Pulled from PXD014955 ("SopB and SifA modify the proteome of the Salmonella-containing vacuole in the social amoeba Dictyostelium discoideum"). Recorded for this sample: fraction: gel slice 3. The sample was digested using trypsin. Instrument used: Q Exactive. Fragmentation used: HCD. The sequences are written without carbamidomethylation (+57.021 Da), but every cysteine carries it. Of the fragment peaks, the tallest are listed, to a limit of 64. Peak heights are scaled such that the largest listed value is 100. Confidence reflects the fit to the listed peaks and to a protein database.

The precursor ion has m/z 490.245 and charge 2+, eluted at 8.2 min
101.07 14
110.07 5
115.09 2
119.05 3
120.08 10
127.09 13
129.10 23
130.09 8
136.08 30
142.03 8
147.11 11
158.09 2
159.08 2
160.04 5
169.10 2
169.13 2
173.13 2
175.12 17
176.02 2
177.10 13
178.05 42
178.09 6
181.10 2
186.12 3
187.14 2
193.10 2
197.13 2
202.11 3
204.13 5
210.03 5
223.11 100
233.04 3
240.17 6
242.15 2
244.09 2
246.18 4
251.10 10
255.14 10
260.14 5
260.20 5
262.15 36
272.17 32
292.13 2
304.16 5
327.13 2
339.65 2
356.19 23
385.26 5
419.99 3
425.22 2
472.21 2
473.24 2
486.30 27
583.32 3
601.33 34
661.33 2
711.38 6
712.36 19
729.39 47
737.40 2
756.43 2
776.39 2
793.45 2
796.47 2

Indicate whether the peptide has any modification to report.
No, none to report.

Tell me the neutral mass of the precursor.
Mass (neutral) 978.475 Da, computed as (m/z − 1.00728) × 2.

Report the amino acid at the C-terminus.
That is arginine (R).

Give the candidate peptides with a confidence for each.
  SYQDTIPR, probability 99%

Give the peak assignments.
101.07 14 [immonium Q]
110.07 5 [unknown]
115.09 2 [unknown]
119.05 3 [unknown]
120.08 10 [unknown]
127.09 13 [unknown]
129.10 23 [unknown]
130.09 8 [unknown]
136.08 30 [immonium Y]
142.03 8 [unknown]
147.11 11 [unknown]
158.09 2 [y1-NH3]
159.08 2 [unknown]
160.04 5 [unknown]
169.10 2 [unknown]
169.13 2 [unknown]
173.13 2 [unknown]
175.12 17 [y1]
176.02 2 [unknown]
177.10 13 [unknown]
178.05 42 [unknown]
178.09 6 [unknown]
181.10 2 [unknown]
186.12 3 [unknown]
187.14 2 [unknown]
193.10 2 [unknown]
197.13 2 [unknown]
202.11 3 [unknown]
204.13 5 [unknown]
210.03 5 [unknown]
223.11 100 [a2]
233.04 3 [unknown]
240.17 6 [unknown]
242.15 2 [unknown]
244.09 2 [QD internal]
246.18 4 [unknown]
251.10 10 [b2]
255.14 10 [y2-NH3]
260.14 5 [unknown]
260.20 5 [unknown]
262.15 36 [unknown]
272.17 32 [y2]
292.13 2 [YQ internal]
304.16 5 [unknown]
327.13 2 [unknown]
339.65 2 [unknown]
356.19 23 [y6-H2O++]
385.26 5 [y3]
419.99 3 [unknown]
425.22 2 [unknown]
472.21 2 [unknown]
473.24 2 [unknown]
486.30 27 [y4]
583.32 3 [y5-H2O]
601.33 34 [y5]
661.33 2 [unknown]
711.38 6 [y6-H2O]
712.36 19 [y6-NH3]
729.39 47 [y6]
737.40 2 [unknown]
756.43 2 [unknown]
776.39 2 [unknown]
793.45 2 [unknown]
796.47 2 [unknown]

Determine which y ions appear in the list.
y1, y2, y3, y4, y5 and y6.

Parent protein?
Dynamin-like protein A (dlpA, Q55F94, Dictyostelium discoideum), residues 472 to 479.

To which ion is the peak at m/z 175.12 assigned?
The peak at m/z 175.12 is y1: the last residue (R), charge 1+.

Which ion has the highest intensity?
m/z 223.11 is due to a2, that is, the first 2 residues (SY), charge 1+, minus CO.